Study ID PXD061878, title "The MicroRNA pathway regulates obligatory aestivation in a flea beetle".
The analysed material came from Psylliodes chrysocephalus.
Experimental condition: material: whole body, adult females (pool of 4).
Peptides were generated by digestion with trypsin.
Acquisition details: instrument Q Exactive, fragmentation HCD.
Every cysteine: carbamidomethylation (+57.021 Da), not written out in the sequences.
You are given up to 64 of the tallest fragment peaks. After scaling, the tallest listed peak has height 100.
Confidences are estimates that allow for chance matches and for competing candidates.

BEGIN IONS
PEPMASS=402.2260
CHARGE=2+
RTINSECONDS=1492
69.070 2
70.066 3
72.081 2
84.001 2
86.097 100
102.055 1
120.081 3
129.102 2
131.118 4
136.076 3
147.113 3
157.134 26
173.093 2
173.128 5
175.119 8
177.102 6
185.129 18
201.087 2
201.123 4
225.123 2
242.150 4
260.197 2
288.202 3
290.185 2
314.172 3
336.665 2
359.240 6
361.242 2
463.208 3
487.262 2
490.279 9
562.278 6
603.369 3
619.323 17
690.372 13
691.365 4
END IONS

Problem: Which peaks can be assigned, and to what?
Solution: 175.12 y1+, 288.20 y2+, 359.24 y3+, 490.28 y4+, 619.32 y5+, 185.13 b2+, 314.17 b3+, 157.13 a2+, 173.09 int AE-CO, 201.09 int AE, 86.10 immonium L/I, 102.06 immonium E

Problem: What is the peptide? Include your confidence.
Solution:
1) LAEMALR: almost certain, 99%

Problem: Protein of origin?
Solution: Short-chain specific acyl-CoA dehydrogenase, mitochondrial (PSYICH_LOCUS10428, A0A9P0GGQ0), residues 306 to 312.

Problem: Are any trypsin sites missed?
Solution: None were missed.

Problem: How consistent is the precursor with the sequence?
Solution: +0.4 ppm, based on a calculated m/z of 402.2258.

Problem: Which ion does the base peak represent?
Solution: Identity of m/z 86.097: immonium L/I - the immonium ion of leucine or isoleucine.